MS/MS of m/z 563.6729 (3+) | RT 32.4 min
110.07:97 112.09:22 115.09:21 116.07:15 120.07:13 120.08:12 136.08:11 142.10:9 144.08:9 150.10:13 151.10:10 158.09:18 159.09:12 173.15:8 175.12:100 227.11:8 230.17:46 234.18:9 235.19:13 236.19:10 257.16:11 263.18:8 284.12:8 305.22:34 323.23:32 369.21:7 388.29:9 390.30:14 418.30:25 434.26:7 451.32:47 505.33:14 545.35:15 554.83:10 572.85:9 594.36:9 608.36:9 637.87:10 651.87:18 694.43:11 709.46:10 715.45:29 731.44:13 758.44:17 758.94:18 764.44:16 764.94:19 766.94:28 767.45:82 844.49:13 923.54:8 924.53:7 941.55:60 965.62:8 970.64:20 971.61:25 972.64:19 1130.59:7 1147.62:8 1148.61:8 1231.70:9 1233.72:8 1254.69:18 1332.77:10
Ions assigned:
175.12 y1 +R
545.35 y5
715.45 y7 +GI
844.49 y8 +E
941.55 y9 +P
418.30 b1 +[+304.2071]-I
505.33 b2 +S
572.85 b8^2
608.36 b9^2 +A
651.87 b10^2 +S
158.09 y1-17
257.16 y2-17
923.54 y9-18
924.53 y9-17
1254.69 y12-17
731.44 b4-17
390.30 a1
284.12 int(PEG)
112.09 R-17 immonium
305.22 intact tag
Suggested sequence: [+304.2071]-ISSRPEGIASIVR, 0.99
Formula: C67[13C]7H130N20[15N]2O22; Matched intensity: 36%; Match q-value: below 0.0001; From protein: MKIAA0297 protein (Tecpr2, Q6ZQE1); Residues: 359-371; Order taken from the database: S3-R4, G7-I8, I11-V12

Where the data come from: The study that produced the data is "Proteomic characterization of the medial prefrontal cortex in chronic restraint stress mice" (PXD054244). Source organism: Mus musculus. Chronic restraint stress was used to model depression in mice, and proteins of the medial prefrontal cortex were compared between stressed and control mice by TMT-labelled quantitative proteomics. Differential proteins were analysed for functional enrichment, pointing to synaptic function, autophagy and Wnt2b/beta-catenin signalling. Experimental condition: material: medial prefrontal cortex. The peptides result from digestion with trypsin. These spectra were measured on Orbitrap Fusion Lumos.